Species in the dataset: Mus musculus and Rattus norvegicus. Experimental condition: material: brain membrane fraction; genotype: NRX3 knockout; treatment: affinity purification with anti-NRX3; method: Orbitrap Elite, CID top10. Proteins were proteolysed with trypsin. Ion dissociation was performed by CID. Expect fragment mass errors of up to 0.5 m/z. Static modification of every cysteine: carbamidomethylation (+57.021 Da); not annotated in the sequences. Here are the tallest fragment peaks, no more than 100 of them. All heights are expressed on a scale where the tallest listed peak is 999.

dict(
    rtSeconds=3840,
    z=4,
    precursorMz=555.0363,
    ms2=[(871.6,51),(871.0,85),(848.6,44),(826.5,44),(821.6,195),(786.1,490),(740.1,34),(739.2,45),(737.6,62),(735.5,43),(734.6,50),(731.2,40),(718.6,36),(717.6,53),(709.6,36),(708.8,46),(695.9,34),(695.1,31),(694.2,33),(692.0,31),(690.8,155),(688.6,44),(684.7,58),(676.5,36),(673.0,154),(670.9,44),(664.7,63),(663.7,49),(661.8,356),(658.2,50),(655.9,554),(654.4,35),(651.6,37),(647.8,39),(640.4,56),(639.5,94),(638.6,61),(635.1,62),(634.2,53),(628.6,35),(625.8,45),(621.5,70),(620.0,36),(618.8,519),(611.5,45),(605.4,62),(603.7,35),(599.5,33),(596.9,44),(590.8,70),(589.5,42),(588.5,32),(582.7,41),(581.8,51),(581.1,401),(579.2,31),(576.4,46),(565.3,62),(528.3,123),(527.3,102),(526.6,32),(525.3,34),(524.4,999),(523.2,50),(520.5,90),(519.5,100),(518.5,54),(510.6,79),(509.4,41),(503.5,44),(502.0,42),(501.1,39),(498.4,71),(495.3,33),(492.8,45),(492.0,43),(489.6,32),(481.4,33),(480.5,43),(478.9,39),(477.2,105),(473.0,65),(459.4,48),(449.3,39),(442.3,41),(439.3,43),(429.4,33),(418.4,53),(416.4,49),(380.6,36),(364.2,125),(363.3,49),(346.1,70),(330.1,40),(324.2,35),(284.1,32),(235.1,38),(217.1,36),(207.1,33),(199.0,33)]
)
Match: FSELVAPGHVQWMAVFKDR
Estimated probability: 99%
Modified residues: none | Precursor error: -1.8 ppm | Intensity explained: 44% | Observed mass: 2216.116 Da | Order not shown by the fragments: P7-V10, Q11-V15, K17-R19
Fragment matches:
235.1: b2
364.2: b3
418.4: y3
477.2: b4
519.5: b10++
524.4: y13+++
565.3: y4
581.1: y15+++
618.8: y16+++
661.8: y17+++
690.8: y18+++
786.1: y13++
821.6: y14++
871.0: y15++